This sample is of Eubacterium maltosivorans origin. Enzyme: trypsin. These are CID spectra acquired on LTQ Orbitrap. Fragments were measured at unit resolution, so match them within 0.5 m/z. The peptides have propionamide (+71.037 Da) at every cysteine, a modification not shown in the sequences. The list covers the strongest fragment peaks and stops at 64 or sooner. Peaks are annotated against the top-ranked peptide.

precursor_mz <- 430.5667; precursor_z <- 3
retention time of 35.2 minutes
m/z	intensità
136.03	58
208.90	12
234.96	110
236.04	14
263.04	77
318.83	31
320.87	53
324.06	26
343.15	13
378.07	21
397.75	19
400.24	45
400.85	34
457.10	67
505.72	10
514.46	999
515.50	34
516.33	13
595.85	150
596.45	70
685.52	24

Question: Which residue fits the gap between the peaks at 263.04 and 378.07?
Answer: The residue mass of aspartate (D) is 115.03, which matches the gap of 115.03.

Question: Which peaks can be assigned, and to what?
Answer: Imm-Y = 136.03, a2 = 234.96, b2 = 263.04, b3 = 378.07, y9(2+) = 514.46, y10(2+) = 595.85, y6 = 685.52

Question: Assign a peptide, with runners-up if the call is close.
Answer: VYDINPDAVKR
Confidence in the match: very strong